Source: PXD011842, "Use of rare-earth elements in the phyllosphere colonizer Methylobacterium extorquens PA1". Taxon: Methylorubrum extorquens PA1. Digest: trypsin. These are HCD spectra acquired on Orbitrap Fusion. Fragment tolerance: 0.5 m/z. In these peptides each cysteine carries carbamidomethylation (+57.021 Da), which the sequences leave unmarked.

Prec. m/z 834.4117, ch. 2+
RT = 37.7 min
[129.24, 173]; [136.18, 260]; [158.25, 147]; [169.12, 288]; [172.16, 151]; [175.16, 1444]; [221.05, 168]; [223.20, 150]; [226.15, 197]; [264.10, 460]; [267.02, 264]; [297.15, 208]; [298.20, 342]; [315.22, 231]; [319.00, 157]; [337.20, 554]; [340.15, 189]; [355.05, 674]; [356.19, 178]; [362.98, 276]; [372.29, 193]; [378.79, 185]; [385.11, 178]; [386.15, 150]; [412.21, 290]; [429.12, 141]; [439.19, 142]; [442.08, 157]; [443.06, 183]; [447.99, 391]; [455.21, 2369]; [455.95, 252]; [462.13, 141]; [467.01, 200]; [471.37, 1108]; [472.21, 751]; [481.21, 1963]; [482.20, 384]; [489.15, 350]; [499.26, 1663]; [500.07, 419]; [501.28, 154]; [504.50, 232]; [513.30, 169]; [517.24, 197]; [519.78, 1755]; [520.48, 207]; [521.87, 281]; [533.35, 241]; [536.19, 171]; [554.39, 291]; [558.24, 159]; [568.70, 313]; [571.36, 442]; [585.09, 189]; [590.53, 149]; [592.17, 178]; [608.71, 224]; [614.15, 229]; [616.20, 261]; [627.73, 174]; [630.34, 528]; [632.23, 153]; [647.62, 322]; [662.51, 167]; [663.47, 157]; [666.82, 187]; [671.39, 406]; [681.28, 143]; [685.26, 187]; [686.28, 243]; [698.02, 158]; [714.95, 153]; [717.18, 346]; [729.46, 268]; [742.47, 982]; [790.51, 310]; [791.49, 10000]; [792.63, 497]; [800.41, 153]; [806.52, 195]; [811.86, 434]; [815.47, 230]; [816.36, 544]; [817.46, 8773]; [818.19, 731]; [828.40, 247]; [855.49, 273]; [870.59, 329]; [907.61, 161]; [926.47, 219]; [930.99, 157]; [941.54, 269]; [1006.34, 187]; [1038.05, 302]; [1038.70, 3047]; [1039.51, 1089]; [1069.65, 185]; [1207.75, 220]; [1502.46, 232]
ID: (pyro)-QVSGSGMPAGAAAEPAKR
Probability: 99%
Elemental formula: C69H114N22O24S
Precursor mass error: -0.5 ppm
Intensity explained: 29%
Backbone bonds with an ion: 11 of 17
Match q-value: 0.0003
Peak assignments: 175.16 [y1], 298.20 [b3], 337.20 [b4-H2O], 471.37 [y4], 481.21 [b6-H2O], 499.26 [b6], 500.07 [b6 isotope], 519.78 [y11 2+], 630.34 [b7], 671.39 [y6], 729.46 [y16 2+], 742.47 [y7], 855.49 [b10], 870.59 [y9], 926.47 [b11], 941.54 [y10], 1038.70 [y11], 1039.51 [y11 isotope]